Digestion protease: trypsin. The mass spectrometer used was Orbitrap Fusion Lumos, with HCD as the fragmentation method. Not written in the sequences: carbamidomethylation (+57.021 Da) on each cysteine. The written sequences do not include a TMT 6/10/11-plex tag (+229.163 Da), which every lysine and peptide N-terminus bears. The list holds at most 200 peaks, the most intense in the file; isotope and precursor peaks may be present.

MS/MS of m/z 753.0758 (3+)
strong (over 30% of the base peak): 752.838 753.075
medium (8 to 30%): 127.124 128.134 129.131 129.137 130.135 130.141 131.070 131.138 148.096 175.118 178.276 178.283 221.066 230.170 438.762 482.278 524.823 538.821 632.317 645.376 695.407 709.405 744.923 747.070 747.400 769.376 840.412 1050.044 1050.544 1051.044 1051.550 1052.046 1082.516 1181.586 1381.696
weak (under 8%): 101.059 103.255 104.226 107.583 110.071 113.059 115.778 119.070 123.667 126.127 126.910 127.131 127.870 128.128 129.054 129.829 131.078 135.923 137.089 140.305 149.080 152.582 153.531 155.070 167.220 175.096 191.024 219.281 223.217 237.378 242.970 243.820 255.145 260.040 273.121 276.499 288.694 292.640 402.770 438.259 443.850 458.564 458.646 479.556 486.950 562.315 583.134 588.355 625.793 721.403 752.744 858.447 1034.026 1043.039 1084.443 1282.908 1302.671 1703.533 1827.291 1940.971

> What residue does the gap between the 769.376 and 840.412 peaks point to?
Between the peaks lies a gap of 71.036, matching alanine (A), for which the residue mass is 71.037.

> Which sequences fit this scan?
SSKDSLVNQAHSLCPR - 0.99

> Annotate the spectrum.
175.118: y1 +R | 632.317: y5 | 769.376: y6 +H | 840.412: y7 +A | 1082.516: y9 +NQ | 1181.586: y10 +V | 1381.696: y12 +SL | 438.762: b4²⁺ | 482.278: b5²⁺ +S | 538.821: b6²⁺ +L | 588.355: b7²⁺ +V | 645.376: b8²⁺ +N | 709.405: b9²⁺ +Q | 744.923: b10²⁺ +A | 255.145: y2-NH3 | 747.070: parent-H2O³⁺ | 747.400: parent-NH3³⁺ | 753.075: parent³⁺ | 110.071: immonium H | 230.170: cleaved tag | 126.127: tag reporter | 127.124: tag reporter | 127.131: tag reporter | 128.128: tag reporter | 128.134: tag reporter | 129.131: tag reporter | 129.137: tag reporter | 130.135: tag reporter | 130.141: tag reporter | 131.138: tag reporter

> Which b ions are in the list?
b4, b5, b6, b7, b8, b9 and b10.